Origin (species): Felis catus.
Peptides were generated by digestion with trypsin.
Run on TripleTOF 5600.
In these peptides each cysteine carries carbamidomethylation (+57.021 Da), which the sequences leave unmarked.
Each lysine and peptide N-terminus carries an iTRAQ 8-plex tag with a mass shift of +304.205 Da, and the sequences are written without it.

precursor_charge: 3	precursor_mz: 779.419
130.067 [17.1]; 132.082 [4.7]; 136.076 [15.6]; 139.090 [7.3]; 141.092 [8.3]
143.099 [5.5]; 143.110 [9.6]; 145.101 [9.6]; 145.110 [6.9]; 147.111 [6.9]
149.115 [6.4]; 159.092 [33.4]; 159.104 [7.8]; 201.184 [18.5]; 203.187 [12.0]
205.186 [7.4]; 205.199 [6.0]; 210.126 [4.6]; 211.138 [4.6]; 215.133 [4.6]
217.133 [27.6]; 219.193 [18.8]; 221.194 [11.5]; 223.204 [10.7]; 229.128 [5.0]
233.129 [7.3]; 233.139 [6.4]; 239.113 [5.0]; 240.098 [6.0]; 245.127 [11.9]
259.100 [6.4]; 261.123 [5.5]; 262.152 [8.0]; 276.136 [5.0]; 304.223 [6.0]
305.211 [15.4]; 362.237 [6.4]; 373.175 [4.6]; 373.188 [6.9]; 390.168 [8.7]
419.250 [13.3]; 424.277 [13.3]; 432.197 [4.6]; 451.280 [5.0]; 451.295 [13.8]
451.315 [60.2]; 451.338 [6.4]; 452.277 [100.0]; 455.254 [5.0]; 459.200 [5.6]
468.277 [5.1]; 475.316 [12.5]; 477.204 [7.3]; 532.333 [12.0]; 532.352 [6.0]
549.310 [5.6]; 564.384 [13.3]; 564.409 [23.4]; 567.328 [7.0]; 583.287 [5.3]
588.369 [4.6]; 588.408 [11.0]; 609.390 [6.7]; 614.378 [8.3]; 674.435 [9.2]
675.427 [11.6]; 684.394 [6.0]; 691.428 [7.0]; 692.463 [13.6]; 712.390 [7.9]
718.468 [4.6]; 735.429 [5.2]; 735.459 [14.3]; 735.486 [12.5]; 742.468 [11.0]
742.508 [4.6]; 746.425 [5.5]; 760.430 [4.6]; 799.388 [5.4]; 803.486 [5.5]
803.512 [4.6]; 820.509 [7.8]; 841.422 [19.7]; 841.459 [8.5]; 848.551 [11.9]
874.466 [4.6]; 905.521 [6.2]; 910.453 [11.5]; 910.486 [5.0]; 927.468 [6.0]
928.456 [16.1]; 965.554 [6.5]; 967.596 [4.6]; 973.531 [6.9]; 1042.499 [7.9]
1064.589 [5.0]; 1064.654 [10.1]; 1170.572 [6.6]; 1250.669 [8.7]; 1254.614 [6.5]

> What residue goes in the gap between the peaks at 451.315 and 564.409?
Observed difference: 113.094. Matching residue: leucine or isoleucine (L/I). Residue mass: 113.084.

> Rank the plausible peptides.
1. FPYESWGTPFQQLK - 99%

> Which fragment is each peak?
452.277 [b1+] | 451.315 [y1+] | 159.092 [Imm-W] | 564.409 [y2+] | 841.422 [b4+] | 928.456 [b5+] | 136.076 [Imm-Y] | 305.211 [intact tag] | 692.463 [y3+] | 424.277 [a1+] | 675.427 [y3-NH3+] | 910.453 [b5-H2O+] | 1064.654 [y6+] | 712.390 [b3+] | 820.509 [y4+] | 1254.614 [b8-H2O+] | 684.394 [a3+] | 803.486 [y4-NH3+] | 967.596 [y5+]

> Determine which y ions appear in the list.
y1, y2, y3, y4, y5 and y6.

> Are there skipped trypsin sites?
None were missed.

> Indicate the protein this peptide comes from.
mitogen-activated protein kinase kinase (MAP2K3, A0ABI7ZGJ6), residues 266 to 279.